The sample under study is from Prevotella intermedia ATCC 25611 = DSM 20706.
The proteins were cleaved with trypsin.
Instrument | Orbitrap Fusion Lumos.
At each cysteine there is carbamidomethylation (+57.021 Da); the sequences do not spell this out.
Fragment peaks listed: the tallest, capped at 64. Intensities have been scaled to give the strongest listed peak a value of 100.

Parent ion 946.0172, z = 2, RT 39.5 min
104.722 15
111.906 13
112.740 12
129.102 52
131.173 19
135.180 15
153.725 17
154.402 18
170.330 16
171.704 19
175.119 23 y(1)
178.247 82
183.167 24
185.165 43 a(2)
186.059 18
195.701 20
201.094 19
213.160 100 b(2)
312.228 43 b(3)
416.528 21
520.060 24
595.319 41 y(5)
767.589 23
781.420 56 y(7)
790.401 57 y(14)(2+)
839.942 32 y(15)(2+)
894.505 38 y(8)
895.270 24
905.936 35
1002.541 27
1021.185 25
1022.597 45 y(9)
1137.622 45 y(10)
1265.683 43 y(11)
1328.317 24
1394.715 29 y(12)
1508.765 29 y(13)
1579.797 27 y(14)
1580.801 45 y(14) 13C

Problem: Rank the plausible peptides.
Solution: VLVANEQDKLSVFSVSR (very strong, 99%)

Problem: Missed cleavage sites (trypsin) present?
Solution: 1 found, after K9.

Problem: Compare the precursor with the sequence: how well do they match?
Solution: Compared with the calculated m/z (946.0178), the error amounts to -0.6 ppm.